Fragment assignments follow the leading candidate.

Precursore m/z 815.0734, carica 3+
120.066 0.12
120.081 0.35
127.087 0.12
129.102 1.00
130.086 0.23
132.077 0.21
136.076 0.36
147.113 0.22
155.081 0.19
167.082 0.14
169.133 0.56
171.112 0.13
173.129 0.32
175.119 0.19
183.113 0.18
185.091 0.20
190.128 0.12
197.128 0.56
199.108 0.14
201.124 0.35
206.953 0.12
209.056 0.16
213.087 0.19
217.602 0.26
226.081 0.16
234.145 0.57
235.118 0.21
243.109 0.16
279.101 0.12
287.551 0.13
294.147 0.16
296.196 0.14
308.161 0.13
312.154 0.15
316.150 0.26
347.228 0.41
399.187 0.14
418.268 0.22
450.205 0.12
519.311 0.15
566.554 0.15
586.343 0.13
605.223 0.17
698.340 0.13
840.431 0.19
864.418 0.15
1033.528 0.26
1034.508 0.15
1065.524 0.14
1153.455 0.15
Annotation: 147.113: y(1) +K, 234.145: y(2) +S, 347.228: y(3) +L, 418.268: y(4) +A, 519.311: y(5) +T, 201.124: b(2) +IS, 316.150: b(3) +D, 129.102: y(1)-H2O, 130.086: y(1)-NH3, 864.418: y(16)-H2O^2, 183.113: b(2)-H2O, 173.129: a(2), 296.196: internal PVV, 312.154: internal DPV, 399.187: internal SDPV, 136.076: immonium Y
Top candidate: ISDPVVSYRETVGAESSM(+15.99)TALSK (prob. 0.90)
Precursor error: +1.5 ppm | Share of listed intensity explained: 43% | Neutral mass: 2442.198 Da

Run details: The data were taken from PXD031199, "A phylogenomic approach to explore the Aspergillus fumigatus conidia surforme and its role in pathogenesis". Experimental condition: material: conidial surface peptides (trypsin shaving); medium: potato dextrose agar. The proteins had been digested by trypsin. Measurements were performed with Q Exactive HF as the instrument.